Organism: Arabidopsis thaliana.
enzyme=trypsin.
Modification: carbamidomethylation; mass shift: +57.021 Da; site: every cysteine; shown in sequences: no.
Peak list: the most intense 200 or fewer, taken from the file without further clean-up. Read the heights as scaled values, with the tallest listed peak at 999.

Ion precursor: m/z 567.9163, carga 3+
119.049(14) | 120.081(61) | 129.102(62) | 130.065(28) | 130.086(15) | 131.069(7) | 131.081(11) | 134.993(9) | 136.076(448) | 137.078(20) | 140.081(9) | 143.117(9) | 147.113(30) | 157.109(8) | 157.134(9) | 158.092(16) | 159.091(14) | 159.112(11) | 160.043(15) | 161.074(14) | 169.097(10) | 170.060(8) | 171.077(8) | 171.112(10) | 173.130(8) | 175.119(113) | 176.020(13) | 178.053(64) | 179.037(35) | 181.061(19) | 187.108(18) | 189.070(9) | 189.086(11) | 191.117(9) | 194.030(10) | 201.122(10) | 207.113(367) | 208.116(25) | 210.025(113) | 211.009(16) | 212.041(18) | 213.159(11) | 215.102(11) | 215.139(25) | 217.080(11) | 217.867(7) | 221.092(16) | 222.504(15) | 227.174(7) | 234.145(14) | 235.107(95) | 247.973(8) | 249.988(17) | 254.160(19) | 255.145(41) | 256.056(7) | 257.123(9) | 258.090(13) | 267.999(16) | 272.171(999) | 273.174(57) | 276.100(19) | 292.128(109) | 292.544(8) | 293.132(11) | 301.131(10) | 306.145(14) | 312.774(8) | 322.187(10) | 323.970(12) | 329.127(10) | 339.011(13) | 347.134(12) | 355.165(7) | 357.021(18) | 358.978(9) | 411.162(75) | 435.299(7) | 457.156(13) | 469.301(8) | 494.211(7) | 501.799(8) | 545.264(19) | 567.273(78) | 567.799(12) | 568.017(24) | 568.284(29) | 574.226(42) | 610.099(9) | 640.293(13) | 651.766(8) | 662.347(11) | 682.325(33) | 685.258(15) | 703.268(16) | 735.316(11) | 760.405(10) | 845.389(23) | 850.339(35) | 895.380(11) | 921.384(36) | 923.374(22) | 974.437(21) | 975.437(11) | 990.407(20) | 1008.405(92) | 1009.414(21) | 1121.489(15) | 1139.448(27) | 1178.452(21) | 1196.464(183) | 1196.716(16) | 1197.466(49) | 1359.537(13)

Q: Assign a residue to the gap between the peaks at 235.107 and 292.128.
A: A gap of 57.021 fits glycine (G), residue mass 57.021.

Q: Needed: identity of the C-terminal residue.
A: R, arginine.

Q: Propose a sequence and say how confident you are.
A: {"AYGMSAFEYHGTDPR": 0.99}

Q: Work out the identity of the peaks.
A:
272.17  y2
136.08  imm(Y)
207.11  a2
1196.46  b11-H2O
175.12  y1
292.13  b3
235.11  b2
411.16  internal HGTD
120.08  imm(F)
273.17  y2 iso1
1197.47  b11-H2O iso1
255.15  y2-NH3
682.33  y6
1139.45  b10-H2O
208.12  a2 iso1
845.39  y7
974.44  y8
137.08  imm(Y) iso1
276.10  internal GMS
545.26  y5
254.16  y2-H2O
158.09  y1-NH3
221.09  internal YG
1121.49  y9
161.07  internal GM-CO
306.15  internal SAF
640.29  y11++
258.09  internal GMS-H2O
189.09  internal TD-CO
293.13  b3 iso1
217.08  internal TD
975.44  y8 iso1
301.13  internal YH
189.07  internal GM
157.11  y1-H2O

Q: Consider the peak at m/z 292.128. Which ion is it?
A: m/z 292.128, ion b3, the first 3 residues (AYG), charge 1+.